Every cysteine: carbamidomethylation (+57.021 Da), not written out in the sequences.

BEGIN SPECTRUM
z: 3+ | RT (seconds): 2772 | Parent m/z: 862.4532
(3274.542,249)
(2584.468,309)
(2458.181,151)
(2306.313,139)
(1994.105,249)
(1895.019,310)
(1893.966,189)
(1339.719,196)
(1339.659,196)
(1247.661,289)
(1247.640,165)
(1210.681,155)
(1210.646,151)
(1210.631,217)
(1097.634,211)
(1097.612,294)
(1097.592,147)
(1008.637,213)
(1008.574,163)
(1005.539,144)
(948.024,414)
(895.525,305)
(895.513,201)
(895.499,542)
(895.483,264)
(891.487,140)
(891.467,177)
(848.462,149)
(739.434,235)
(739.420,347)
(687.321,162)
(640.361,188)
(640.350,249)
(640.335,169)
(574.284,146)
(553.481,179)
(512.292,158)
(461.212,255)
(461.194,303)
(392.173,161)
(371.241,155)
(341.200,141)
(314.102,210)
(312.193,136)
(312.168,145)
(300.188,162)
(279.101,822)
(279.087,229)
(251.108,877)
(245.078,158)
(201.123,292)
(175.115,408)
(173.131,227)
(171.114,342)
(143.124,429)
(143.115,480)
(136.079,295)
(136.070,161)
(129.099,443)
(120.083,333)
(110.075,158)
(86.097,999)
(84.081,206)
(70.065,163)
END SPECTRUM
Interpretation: DYLSLVLSGIGKESDIGVVQSLHR
Estimated confidence: highly likely
Mods: none
Mass error: -18.7 ppm
Share of listed intensity explained: 31%
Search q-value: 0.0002
Precursor neutral mass: 2584.338 Da
Ion assignments:
imm. L/I	86.097
b2	279.101
y18^2+	948.024
y6	739.420
y18	1895.019
y21^2+	1097.612
b4-H2O	461.212
y5	640.350
y19	1994.105
imm. K-NH3	84.081
y8	895.513
y12	1339.719
y4	512.292
y11	1210.646
b5-H2O	574.284
y5-NH3^2+	312.168
b8	891.487

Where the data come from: The sample material stems from Streptomyces globisporus. Recorded for this sample: material: mycelium; setting: rhizosphere isolate of wild medicinal plants; medium: ISP-4 broth; time: 3 days growth; extract: intracellular proteins, tryptic digest. Proteolytic enzyme: trypsin. Mass spectrometer: TripleTOF 5600.